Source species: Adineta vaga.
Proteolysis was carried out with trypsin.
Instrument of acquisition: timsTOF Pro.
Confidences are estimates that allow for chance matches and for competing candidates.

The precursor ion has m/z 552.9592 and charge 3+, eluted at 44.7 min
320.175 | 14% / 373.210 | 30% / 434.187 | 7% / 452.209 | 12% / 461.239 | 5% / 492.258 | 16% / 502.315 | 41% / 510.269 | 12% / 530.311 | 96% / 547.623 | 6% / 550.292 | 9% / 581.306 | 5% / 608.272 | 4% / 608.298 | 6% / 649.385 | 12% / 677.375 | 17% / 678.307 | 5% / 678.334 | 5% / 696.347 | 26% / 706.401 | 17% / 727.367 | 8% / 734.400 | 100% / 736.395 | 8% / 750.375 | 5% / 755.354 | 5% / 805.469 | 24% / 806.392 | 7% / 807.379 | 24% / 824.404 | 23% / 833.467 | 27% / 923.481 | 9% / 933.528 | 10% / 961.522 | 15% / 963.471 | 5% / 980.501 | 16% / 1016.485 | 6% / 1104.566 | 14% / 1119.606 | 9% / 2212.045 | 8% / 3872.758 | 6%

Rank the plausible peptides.
RYPIFGVQWHPEK [99%]

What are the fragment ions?
320.175 is b2, 373.210 is y3, 452.209 is internal QWH, 492.258 is y4-H2O, 502.315 is a4, 510.269 is y4, 530.311 is b4, 649.385 is a5, 677.375 is b5, 678.334 is y5-H2O, 696.347 is y5, 706.401 is a6, 734.400 is b6, 805.469 is a7, 806.392 is y6-H2O, 807.379 is y6-NH3, 824.404 is y6, 833.467 is b7, 923.481 is y7, 933.528 is a8, 961.522 is b8, 963.471 is y8-NH3, 980.501 is y8